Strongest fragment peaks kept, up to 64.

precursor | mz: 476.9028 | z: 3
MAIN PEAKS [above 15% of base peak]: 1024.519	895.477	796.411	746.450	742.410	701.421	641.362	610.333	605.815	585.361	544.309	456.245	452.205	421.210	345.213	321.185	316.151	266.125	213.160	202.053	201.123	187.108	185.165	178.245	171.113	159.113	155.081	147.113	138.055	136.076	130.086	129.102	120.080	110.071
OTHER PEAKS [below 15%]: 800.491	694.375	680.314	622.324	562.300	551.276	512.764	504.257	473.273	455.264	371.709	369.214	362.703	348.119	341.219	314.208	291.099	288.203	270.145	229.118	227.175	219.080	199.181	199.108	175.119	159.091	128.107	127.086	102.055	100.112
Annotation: y1+ +K = 147.113 | y3+ +PT = 345.213 | y4+ +Q = 473.273 | y5+ +H = 610.333 | y6+ +W = 796.411 | y7+ +V = 895.477 | y8+ +E = 1024.519 | y8++ = 512.764 | y9++ +V = 562.300 | y10++ +S = 605.815 | b2+ +AM[+15.9949] = 219.080 | y1-H2O+ = 129.102 | y1-NH3+ = 130.086 | y4-H2O+ = 455.264 | y4-NH3+ = 456.245 | b2-CH4SO+ = 155.081 | SVE internal = 316.151 | WHQ internal = 452.205 | VWHQ internal = 551.276 | Imm-E = 102.055 | Imm-H = 110.071 | Imm-W = 159.091
Top hit: AM[+15.9949]SVEVWHQPTK - 99%
Modified residues: oxidation on M2; Share of listed intensity explained: 29%; Bonds covered: 9 of 11; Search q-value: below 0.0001
Probably co-isolated: LVTPPASAAK, 2+, precursor 477.78. Ions: b2+ = 213.160 | b3+ = 314.208 | y6+ = 544.309 | y7+ = 641.362 | y8+ = 742.410

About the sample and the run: This sample is of Prevotella intermedia ATCC 25611 = DSM 20706 origin. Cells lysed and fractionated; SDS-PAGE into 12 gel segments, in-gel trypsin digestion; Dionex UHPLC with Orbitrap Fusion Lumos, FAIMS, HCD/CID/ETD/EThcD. Sample details: strain: ATCC 25611. Enzyme: trypsin. Source instrument: Orbitrap Fusion Lumos.